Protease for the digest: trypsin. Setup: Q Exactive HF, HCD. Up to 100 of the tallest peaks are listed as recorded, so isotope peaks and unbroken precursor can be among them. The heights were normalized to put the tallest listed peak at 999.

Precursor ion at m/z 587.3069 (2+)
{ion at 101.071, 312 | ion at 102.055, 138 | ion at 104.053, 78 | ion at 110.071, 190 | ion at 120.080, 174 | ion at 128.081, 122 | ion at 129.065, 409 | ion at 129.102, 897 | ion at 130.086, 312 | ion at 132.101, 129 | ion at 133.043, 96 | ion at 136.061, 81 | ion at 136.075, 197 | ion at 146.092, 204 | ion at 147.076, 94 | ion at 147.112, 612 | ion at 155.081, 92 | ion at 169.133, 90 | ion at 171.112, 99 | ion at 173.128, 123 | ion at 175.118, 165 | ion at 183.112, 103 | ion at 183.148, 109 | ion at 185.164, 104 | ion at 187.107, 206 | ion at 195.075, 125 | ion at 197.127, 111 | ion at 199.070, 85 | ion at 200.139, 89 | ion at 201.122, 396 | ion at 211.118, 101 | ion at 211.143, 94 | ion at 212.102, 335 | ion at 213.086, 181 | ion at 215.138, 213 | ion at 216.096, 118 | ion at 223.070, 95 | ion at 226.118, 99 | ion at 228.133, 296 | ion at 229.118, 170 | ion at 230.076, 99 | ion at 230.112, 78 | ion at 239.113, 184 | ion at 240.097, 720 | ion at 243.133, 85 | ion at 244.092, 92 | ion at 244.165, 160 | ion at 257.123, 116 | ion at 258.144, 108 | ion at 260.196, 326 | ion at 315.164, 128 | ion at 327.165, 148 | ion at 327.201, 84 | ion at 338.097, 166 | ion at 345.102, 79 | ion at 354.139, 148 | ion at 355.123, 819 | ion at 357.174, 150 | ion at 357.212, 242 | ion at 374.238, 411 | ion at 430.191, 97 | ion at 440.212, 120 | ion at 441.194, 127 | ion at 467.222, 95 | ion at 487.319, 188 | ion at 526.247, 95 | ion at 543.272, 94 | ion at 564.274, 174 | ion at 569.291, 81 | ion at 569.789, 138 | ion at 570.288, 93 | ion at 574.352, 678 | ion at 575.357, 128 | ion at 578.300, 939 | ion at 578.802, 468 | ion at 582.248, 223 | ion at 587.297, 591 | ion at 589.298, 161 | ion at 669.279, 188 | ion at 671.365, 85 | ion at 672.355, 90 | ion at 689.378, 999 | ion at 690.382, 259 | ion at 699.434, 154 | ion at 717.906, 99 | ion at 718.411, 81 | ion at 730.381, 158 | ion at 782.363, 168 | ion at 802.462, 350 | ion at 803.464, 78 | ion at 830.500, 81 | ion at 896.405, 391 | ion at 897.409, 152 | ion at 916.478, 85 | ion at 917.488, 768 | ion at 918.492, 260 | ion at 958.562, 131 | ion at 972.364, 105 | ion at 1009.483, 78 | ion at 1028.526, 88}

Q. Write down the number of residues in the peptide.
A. Number of residues: 10.

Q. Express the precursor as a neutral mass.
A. 1172.599 Da, which is the difference m/z − 1.00728 multiplied by 2.

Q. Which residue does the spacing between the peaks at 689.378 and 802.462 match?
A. Here the gap is 113.084, a match for leucine or isoleucine (L/I) with its residue mass of 113.084.

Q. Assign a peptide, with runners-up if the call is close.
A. QQDLDSLNLK
Assignment confidence: 0.99

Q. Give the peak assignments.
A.
147.112,y1 +K
260.196,y2 +L
374.238,y3 +N
487.319,y4 +L
574.352,y5 +S
689.378,y6 +D
802.462,y7 +L
917.488,y8 +D
257.123,b2 +QQ
129.102,y1-H2O
130.086,y1-NH3
357.212,y3-NH3
671.365,y6-H2O
672.355,y6-NH3
1028.526,y9-NH3
239.113,b2-H2O
240.097,b2-NH3
354.139,b3-H2O
355.123,b3-NH3
467.222,b4-H2O
582.248,b5-H2O
669.279,b6-H2O
782.363,b7-H2O
896.405,b8-H2O
1009.483,b9-H2O
101.071,a1
578.300,p-H2O²⁺
173.128,internal SL-CO
183.112,internal SL-H2O
200.139,internal LN-CO
201.122,internal SL
216.096,internal QD-CO
228.133,internal LN
229.118,internal DL
244.092,internal QD
315.164,internal SLN
357.174,internal QDL
430.191,internal DSLN
575.357,y5 iso1
578.802,p-H2O²⁺ iso1
690.382,y6 iso1
803.464,y7 iso1
897.409,b8-H2O iso1
918.492,y8 iso1

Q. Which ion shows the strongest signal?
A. Ion y6 is the peak at m/z 689.378: the last 6 residues (DSLNLK), charge 1+.

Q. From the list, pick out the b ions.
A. b2.